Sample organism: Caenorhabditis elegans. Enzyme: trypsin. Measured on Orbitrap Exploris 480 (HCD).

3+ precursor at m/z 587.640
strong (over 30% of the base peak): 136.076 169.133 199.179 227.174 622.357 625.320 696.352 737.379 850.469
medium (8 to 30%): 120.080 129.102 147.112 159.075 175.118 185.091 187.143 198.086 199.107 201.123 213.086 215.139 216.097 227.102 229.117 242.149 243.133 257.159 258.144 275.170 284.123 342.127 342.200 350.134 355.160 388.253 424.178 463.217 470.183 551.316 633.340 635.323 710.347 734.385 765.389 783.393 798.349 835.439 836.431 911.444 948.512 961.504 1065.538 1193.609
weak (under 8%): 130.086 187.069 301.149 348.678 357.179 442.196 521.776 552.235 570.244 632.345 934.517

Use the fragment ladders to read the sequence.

Charge 3+ and m/z 587.640 put the neutral mass of the precursor at 1759.898 Da.

y ions: C-terminus first, starting mass water plus a proton (19.018):
y1 147.112: +128.094 = K
y2 275.170: +128.058 = Q
y3 388.253: +113.083 = L/I
y4 551.316: +163.063 = Y
y5 622.357: +71.041 = A
y6 737.379: +115.022 = D
y7 850.469: +113.090 = L/I
y 1193.609: +343.140 = a stretch of undetermined residues
Step from the last y ion to MH+: 567.30 = a stretch of undetermined residues

b series, N-terminal residue first, counted from a proton (1.007):
b2 227.174: +226.167 = possibly L/I + L/I
b3 342.200: +115.026 = D
b 625.320: +283.120 = tentatively P + W, order unknown
b 696.352: +71.032 = A
b 783.393: +87.041 = S
b 911.444: +128.051 = Q

The complement of y 1193.609 lies 226.10 from b 342.200: tentatively E + P, order unknown
The complement of y 1193.609 lies 57.02 from b 625.320: G

That gives <gap 226.167>D<gap 226.10>GASQLDAYLQK; these steps do not settle the rest. Mass does not tell L from I, so L stands for either.

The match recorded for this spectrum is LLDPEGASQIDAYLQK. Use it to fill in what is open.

- LL: calculated 226.168, observed 226.167
- PE: calculated 226.095, observed 226.10
Whole peptide: calculated 1759.899 Da, measured 1759.898.

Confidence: 0.99
Identified fragments: 129.102 y1-H2O | 130.086 y1-NH3 | 136.076 immonium Y | 147.112 y1 | 159.075 internal AS | 185.091 internal DP-CO | 187.069 internal EG | 198.086 internal SQ-H2O | 199.107 internal PE-CO | 199.179 a2 | 201.123 internal LD-CO | 213.086 internal DP | 216.097 internal SQ | 227.102 internal PE | 227.174 b2 | 229.117 internal LD | 242.149 internal QI | 257.159 y2-H2O | 258.144 y2-NH3 | 275.170 y2 | 284.123 internal PEG | 342.127 internal DPE | 342.200 b3 | 350.134 internal DAY | 355.160 internal PEGA | 388.253 y3 | 463.217 internal IDAY | 551.316 y4 | 622.357 y5 | 625.320 b6 | 696.352 b7 | 710.347 y13²⁺ | 737.379 y6 | 783.393 b8 | 850.469 y7 | 911.444 b9 | 961.504 y8-NH3 | 1065.538 y9 | 1193.609 y11